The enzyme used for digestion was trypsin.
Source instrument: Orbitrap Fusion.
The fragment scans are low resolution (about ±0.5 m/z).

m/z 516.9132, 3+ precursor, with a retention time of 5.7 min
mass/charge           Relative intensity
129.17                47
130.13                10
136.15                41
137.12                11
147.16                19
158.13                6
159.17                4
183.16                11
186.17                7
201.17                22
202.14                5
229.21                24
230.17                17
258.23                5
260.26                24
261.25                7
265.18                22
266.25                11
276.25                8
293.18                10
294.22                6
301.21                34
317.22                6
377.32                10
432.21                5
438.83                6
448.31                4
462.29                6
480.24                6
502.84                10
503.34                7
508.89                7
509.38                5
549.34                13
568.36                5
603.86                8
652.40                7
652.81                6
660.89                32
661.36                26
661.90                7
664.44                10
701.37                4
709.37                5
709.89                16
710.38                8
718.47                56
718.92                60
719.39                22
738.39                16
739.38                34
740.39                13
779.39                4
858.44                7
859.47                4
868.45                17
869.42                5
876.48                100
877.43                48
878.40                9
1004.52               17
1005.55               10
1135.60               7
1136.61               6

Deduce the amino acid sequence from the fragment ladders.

With m/z 516.9132 and charge 3+, the precursor has a neutral mass of 1547.718 Da.

y series, reading in from the C-terminus, initial value water plus a proton (19.018):
y1 147.16: +128.14 = K/Q
y2 276.25: +129.09 = E
y3 377.32: +101.07 = T
y4 448.31: +70.99 = A
y5 549.34: +101.03 = T
y6 664.44: +115.10 = D
y7 779.39: +114.95 = D
y8 876.48: +97.09 = P
y9 1004.52: +128.04 = K/Q
y10 1135.60: +131.08 = M
Beyond the last y ion, up to the whole peptide (MH+): 413.13 = a stretch that the mass alone does not identify

Partial sequence: (413.13 Da)M(K/Q)PDDTATE(K/Q).

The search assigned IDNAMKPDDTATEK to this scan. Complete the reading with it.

- IDNA: calculated 413.191, observed 413.13
Whole peptide: calculated 1547.714 Da, measured 1547.718.

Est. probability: 0.99
Fragment annotation:
129.17 → y1-H2O
147.16 → y1
201.17 → a2
229.21 → b2
258.23 → y2-H2O
276.25 → y2
377.32 → y3
438.83 → y8++
448.31 → y4
502.84 → y9++
549.34 → y5
568.36 → y10++
603.86 → y11++
660.89 → y12++
664.44 → y6
709.37 → y13-H2O++
718.47 → y13++
779.39 → y7
858.44 → y8-H2O
859.47 → y8-H2O iso1
868.45 → b8-NH3
869.42 → b8-NH3 iso1
876.48 → y8
877.43 → y8 iso1
1004.52 → y9
1005.55 → y9 iso1
1135.60 → y10
1136.61 → y10 iso1